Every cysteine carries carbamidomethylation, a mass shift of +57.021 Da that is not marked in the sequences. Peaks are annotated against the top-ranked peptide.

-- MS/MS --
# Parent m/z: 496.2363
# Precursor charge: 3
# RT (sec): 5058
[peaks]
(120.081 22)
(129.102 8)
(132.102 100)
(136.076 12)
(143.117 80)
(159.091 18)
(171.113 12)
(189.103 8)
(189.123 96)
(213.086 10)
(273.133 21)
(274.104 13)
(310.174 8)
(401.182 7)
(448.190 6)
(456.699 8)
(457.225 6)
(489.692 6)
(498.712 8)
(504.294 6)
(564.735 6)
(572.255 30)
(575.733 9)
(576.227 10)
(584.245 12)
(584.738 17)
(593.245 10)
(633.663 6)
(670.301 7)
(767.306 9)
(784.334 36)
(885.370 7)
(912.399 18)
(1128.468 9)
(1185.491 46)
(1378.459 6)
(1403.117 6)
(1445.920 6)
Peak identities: y1 = 132.102; y2 = 189.123; b3 = 457.225; b4 = 572.255; b6 = 784.334; b7 = 912.399; b7^2 = 456.699; b9 = 1128.468; b9^2 = 564.735; b10 = 1185.491; b10^2 = 593.245; y2-H2O = 171.113; b6-NH3 = 767.306; b7-NH3^2 = 448.190; b8-NH3^2 = 498.712; b10-H2O^2 = 584.245; b10-NH3^2 = 584.738; a2 = 273.133; internal DP = 213.086; internal TDG = 274.104; W immonium = 159.091
Possible identities:
1) NWRDPDQTDGLGL (near certain)
Protein's organism: Homo sapiens
Observed mass: 1485.687 Da
Order not fixed by the main ion series: N1-R3, P5-D6, T8-D9

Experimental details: The sample is from Homo sapiens. Sample conditions: material: L-PRF conditioned medium; extract: conditioned medium, 3 kDa ultrafiltration. Digestion enzyme: trypsin. For these measurements the instrument was LTQ Orbitrap Elite and fragmentation was done by HCD.